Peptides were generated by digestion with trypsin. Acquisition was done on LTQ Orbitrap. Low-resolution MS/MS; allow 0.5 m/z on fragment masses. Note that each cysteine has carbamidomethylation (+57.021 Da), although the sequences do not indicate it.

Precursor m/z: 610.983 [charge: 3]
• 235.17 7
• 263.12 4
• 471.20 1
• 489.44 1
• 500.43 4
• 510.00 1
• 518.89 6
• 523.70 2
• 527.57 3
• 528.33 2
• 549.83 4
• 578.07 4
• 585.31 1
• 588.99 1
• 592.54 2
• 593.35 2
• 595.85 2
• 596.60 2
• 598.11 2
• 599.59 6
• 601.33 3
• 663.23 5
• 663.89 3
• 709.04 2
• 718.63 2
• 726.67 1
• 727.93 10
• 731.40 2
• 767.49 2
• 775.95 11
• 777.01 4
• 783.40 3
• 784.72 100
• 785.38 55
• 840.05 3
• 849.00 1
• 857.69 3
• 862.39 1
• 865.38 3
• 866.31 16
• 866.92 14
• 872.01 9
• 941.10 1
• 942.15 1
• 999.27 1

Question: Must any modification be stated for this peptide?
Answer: Yes, it has a heavy SILAC label on K15.

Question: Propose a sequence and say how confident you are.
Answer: VYNENLVHMIEHAQK(+6) 99%

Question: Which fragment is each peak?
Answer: 235.17 -> a2; 263.12 -> b2; 500.43 -> y8(2+); 549.83 -> y9(2+); 578.07 -> y14(3+); 601.33 -> y5-17; 727.93 -> y12(2+); 775.95 -> b13(2+) or y13-18(2+); 784.72 -> y13(2+); 840.05 -> b14(2+); 866.31 -> y14(2+)

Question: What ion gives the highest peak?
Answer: Peak at m/z 784.72, assigned y13(2+): the last 13 residues (NENLVHMIEHAQK), charge 2+.